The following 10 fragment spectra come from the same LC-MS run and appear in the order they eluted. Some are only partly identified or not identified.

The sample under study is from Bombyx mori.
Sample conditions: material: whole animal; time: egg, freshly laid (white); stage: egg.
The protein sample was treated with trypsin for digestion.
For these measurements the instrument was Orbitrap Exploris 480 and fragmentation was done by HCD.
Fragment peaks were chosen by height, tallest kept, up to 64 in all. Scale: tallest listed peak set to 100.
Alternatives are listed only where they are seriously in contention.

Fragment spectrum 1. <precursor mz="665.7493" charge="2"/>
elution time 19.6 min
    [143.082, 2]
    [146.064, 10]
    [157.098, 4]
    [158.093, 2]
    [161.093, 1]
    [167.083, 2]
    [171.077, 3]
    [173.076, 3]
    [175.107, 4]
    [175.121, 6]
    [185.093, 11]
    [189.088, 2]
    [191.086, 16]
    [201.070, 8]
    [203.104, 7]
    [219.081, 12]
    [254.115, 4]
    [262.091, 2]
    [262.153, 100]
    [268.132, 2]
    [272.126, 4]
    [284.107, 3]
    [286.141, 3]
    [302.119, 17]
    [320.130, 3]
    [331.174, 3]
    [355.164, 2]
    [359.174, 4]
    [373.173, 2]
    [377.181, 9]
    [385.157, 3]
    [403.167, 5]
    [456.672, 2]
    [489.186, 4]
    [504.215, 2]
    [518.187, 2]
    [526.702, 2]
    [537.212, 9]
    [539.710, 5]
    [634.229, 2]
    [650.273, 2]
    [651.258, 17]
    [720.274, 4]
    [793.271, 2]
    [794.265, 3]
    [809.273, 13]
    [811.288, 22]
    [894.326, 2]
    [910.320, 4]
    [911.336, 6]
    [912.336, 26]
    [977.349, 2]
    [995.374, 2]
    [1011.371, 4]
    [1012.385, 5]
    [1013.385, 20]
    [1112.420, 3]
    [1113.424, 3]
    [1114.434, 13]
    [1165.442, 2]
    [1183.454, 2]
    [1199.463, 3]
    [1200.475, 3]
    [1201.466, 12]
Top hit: no peptide assigned

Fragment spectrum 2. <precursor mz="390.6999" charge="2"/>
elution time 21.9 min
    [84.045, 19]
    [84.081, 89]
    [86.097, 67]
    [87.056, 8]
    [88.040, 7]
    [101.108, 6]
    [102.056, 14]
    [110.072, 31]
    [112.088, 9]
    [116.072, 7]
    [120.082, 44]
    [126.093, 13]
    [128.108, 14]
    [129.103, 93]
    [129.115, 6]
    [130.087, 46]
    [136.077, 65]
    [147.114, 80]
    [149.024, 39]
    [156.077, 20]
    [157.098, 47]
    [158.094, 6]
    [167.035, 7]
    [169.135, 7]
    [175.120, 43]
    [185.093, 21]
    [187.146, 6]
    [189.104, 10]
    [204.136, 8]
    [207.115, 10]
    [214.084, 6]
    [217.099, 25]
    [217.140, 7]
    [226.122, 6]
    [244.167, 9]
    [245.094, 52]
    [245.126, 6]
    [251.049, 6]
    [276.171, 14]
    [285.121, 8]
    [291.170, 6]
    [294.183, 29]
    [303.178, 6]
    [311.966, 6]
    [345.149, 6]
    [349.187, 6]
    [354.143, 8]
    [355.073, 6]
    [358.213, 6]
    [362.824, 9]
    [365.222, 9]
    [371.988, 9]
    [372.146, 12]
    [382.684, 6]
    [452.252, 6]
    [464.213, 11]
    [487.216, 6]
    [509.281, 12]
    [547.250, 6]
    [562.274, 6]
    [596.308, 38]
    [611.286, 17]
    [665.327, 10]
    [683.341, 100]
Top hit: PSSGSAFK
Confidence in the match: very high
Peak labels: y1 147.114, y2 294.183, y3 365.222, y4 452.252, y5 509.281, y6 596.308, y7 683.341, b2 185.093, b6 487.216, y1-H2O 129.103, y1-NH3 130.087, y2-H2O 276.171, y7-H2O 665.327, a2 157.098, K-NH3 immonium 84.081, K immonium 101.108, F immonium 120.082

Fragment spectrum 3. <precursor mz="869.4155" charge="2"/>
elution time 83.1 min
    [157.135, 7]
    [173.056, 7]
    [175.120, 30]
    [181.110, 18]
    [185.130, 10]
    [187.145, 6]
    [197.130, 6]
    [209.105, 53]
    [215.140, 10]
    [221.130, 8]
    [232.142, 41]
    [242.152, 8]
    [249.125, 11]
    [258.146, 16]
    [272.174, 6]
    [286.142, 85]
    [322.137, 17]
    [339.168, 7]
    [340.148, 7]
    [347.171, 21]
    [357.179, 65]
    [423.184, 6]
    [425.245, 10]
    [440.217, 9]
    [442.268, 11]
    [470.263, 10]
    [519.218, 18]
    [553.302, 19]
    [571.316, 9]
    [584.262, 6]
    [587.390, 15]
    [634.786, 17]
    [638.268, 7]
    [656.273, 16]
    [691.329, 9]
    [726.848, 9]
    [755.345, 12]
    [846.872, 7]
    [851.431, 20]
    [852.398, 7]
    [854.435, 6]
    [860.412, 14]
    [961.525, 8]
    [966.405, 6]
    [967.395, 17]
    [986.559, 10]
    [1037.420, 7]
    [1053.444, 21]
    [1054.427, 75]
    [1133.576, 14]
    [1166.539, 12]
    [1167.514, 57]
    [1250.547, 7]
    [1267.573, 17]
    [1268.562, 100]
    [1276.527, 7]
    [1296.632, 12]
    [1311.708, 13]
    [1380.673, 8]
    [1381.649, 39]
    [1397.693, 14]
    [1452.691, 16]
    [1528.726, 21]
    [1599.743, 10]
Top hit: HAMTYGDC[Carbamidomethyl]VDSLVLR selected as M+1
Confidence in the match: very high
Peak labels: y1 175.120, y5 587.390, y8 961.525, y10 1133.576, y11 1296.632, y12 1397.693, y13 1528.726, y14 1599.743, b2 209.105, b3 340.148, y12-NH3 1380.673, b3-H2O 322.137, b4-H2O 423.184, a2 181.110, p-NH3 2+ 860.412

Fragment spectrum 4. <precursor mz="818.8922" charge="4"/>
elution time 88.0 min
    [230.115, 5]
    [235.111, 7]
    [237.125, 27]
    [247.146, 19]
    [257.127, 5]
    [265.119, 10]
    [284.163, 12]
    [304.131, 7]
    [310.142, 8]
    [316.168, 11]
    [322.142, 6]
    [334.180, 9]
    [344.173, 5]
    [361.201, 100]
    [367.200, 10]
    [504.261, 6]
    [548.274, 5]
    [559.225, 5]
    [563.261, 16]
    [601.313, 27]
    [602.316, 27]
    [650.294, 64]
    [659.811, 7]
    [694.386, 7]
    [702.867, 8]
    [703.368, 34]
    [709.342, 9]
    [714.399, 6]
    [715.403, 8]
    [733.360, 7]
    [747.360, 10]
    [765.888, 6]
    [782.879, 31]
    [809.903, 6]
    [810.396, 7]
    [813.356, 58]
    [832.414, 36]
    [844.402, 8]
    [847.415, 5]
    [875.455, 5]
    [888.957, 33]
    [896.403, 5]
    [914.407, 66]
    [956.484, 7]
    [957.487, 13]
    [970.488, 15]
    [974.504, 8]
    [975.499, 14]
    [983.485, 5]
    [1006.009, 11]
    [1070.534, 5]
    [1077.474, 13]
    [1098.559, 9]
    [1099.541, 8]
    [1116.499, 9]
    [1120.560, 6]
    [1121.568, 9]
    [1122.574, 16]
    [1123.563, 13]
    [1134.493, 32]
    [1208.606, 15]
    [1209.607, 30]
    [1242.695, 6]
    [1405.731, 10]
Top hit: VFSVDSKYGQSTH[Carbamidomethyl]AVIYAQGYTYSSDWR
Confidence in the match: very low
Runners-up: VFSVDSK[Carbamidomethyl]YGQSTHAVIYAQGYTYSSDWR (very low)
Positional isomers that this scan does not fully resolve.
Peak labels for the leading candidate: y2 361.201, y4 563.261, y5 650.294, y6 813.356, y7 914.407, y8 1077.474, y9 1134.493, b2 247.146, b3 334.180, b5 548.274, b9 983.485, b13 2+ 747.360, b14 2+ 782.879, b15 2+ 832.414, b16 2+ 888.957, b17 2+ 970.488, b18 2+ 1006.009, y2-NH3 344.173, y7-H2O 896.403, b3-H2O 316.168, internal-FS 235.111, internal-YT-CO 237.125, internal-AQG 257.127, internal-YT 265.119, internal-GYT-H2O 304.131, internal-GYT 322.142

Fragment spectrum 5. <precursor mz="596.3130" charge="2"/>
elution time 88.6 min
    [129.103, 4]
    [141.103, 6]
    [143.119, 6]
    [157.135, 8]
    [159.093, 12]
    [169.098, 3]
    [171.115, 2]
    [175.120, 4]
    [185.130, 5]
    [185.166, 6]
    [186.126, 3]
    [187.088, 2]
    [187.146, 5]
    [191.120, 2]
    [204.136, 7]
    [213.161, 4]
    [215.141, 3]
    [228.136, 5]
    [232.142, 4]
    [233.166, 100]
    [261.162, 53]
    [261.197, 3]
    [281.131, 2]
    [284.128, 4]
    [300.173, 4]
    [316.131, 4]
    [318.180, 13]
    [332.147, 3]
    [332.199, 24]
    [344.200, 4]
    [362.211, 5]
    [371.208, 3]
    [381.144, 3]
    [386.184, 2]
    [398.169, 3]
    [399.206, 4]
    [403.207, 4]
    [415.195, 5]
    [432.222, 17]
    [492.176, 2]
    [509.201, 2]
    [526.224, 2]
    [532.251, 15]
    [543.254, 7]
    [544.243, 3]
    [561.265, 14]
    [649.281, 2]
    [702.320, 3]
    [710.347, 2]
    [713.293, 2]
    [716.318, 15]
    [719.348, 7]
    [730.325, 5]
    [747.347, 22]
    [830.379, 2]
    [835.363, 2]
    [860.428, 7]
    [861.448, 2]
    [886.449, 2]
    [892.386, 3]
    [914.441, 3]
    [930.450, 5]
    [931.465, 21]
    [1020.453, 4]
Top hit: no reliable match

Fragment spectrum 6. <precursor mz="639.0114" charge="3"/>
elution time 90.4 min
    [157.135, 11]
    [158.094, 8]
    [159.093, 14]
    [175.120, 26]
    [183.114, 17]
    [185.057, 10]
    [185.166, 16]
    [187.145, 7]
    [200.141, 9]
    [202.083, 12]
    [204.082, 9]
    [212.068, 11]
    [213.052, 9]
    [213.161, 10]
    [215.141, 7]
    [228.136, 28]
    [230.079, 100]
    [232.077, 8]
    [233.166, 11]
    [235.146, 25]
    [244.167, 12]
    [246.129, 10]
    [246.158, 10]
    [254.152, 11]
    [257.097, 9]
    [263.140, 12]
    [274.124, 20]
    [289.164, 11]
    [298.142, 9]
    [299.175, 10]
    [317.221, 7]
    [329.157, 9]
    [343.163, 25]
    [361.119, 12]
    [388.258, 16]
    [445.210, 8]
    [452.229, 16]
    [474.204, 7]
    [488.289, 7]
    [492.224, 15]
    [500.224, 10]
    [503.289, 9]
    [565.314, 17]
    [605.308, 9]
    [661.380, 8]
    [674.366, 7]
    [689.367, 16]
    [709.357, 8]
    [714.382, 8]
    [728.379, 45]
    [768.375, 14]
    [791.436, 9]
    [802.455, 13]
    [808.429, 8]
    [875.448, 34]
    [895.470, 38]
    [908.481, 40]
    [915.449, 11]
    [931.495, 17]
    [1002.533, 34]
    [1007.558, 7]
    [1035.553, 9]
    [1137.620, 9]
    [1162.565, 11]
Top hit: LNAFM[Oxidation]ALTKPHWIEAR selected as M+1
Confidence in the match: very high
Peak labels: y1 175.120, y2 246.158, y4 488.289, y5 674.366, y7 908.481, y9 1137.620, y11 2+ 661.380, y13 2+ 808.429, b2 228.136, b3 299.175, y1-NH3 158.094, a2 200.141, W immonium 159.093

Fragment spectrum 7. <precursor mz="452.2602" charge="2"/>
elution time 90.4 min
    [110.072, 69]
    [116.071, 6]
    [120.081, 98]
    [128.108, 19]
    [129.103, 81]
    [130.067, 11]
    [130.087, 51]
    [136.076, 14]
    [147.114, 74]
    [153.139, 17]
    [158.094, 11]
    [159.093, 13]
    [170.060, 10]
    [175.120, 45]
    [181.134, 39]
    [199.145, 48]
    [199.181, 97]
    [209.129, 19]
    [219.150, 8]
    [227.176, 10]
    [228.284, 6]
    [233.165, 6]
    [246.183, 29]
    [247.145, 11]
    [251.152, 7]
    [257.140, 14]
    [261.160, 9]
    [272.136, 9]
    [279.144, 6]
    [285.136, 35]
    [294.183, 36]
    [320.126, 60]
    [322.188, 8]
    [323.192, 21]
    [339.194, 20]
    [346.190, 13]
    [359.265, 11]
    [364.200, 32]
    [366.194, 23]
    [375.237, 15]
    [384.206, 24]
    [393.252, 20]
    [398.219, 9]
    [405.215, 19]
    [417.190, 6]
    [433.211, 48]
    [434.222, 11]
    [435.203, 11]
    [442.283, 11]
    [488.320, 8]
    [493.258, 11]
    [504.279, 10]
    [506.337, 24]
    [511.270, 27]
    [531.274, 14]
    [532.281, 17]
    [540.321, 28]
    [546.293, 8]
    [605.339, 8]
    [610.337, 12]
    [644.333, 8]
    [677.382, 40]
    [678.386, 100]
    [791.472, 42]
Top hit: [Acetyl]-ALHFVFK
Confidence in the match: moderate
Peak labels: y1 147.114, y2 294.183, y3 393.252, y4 540.321, y5 677.382, y5 2+ 339.194, b3 364.200, b4 511.270, b5 610.337, y1-H2O 129.103, y1-NH3 130.087, b2-H2O 209.129, b3-H2O 346.190, b4-H2O 493.258, a2 199.145, internal-HFV 384.206, internal-LHF 398.219, internal-HFVF 531.274, H immonium 110.072, F immonium 120.081

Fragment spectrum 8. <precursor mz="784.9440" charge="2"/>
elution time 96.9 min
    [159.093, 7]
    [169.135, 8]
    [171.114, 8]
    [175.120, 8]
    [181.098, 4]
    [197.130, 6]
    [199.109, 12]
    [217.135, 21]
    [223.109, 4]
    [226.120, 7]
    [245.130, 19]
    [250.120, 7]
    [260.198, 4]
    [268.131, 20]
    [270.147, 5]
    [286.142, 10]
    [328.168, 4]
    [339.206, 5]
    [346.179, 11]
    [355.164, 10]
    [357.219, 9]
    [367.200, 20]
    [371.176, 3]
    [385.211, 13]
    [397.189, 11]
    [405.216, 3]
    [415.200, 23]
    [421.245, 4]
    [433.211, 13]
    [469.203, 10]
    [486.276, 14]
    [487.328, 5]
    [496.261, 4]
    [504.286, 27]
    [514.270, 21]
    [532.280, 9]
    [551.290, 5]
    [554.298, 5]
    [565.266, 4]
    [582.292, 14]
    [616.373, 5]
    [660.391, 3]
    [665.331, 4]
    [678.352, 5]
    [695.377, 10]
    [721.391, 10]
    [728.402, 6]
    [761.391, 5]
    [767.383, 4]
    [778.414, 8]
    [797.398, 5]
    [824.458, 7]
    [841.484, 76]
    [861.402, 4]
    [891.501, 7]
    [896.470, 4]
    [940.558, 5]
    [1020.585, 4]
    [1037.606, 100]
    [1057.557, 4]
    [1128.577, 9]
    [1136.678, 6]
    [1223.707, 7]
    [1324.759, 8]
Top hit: FPTSVPVPQENLIK
Confidence in the match: very high
Peak labels: y2 260.198, y4 487.328, y5 616.373, y7 841.484, y7 2+ 421.245, y8 940.558, y9 1037.606, y10 1136.678, y11 1223.707, y12 1324.759, b2 245.130, b3 346.179, b4 433.211, b5 532.280, b7 728.402, y7-NH3 824.458, y9-NH3 1020.585, b3-H2O 328.168, b4-H2O 415.200, b5-H2O 514.270, a2 217.135, a4 405.216, a5 504.286, internal-VP-CO 169.135, internal-PT-CO 171.114, internal-PT-H2O 181.098, internal-VP 197.130, internal-PT 199.109, internal-PQ 226.120, internal-PTS-H2O 268.131, internal-PTS 286.142, internal-PQE 355.164, internal-PTSV 385.211, internal-PVPQE 551.290, internal-PQENL 582.292, internal-PVPQEN 665.331, internal-PQENLI 695.377

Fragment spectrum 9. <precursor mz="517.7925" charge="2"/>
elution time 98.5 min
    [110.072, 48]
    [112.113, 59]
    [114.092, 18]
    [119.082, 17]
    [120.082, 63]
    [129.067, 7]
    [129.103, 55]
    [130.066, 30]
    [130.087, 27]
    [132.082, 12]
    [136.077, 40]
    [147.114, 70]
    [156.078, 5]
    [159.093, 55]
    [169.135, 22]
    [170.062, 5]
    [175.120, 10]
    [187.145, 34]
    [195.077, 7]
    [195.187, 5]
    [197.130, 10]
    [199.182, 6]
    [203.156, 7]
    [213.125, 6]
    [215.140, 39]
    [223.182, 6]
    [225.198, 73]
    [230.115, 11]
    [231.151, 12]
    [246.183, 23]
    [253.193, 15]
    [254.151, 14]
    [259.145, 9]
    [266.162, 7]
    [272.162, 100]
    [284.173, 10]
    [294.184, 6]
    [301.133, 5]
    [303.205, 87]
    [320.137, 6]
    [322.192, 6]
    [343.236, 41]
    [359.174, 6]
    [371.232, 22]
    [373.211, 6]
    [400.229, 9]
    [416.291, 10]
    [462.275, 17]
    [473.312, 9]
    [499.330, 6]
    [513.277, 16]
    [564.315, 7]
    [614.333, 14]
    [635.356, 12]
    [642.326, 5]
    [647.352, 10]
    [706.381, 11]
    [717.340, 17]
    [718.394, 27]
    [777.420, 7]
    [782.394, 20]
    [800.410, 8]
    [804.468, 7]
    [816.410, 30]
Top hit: [Delta:H(2)C(2)]-LIM[Oxidation]AGNFVK
Confidence in the match: high
Peak labels: y1 147.114, y2 246.183, y4 2+ 254.151, y5 564.315, y6 635.356, y7 782.394, b2 253.193, b3 400.229, y1-H2O 129.103, y1-NH3 130.087, y7-CH4SO 718.394, a1 112.113, a2 225.198, F immonium 120.082

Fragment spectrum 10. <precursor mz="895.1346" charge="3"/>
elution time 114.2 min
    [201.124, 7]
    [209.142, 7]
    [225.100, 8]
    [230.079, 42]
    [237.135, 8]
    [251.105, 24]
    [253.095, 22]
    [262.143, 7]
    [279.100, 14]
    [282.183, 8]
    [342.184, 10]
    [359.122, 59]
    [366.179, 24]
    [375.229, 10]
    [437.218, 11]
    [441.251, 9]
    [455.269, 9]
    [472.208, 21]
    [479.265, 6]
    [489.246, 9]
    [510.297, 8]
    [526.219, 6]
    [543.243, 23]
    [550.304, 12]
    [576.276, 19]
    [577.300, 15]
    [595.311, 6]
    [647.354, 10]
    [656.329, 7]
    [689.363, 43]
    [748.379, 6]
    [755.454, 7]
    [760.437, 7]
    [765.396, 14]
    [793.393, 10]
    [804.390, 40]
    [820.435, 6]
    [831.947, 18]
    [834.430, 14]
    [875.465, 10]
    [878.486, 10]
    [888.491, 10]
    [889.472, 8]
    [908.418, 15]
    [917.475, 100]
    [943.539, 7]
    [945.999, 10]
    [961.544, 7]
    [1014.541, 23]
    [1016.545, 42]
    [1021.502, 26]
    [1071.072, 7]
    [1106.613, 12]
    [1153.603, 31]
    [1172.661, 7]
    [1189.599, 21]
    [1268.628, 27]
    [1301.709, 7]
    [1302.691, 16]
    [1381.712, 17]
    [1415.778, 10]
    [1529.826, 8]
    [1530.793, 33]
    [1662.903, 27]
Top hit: NDEIALHDLPAIIDHVLDISGQER
Confidence in the match: very high
Peak labels: y4 489.246, y5 576.276, y6 689.363, y7 804.390, y8 917.475, y9 1016.545, y10 1153.603, y10 2+ 577.300, y11 1268.628, y12 1381.712, y15 1662.903, y15 2+ 831.947, y16 2+ 888.491, y17 2+ 945.999, y18 2+ 1014.541, y19 2+ 1071.072, b2 230.079, b3 359.122, b4 472.208, b5 543.243, b6 656.329, b7 793.393, b8 908.418, b9 1021.502, b11 1189.599, b12 1302.691, b13 1415.778, b14 1530.793, b15 2+ 834.430, b5-NH3 526.219, a7 765.396, internal-IS 201.124, internal-HV-CO 209.142, internal-HD-CO 225.100, internal-HV 237.135, internal-HD 253.095, internal-LPA 282.183, internal-LHD 366.179, internal-ALHD 437.218, internal-LHDL 479.265, internal-PAIID 510.297, internal-PAIIDH 647.354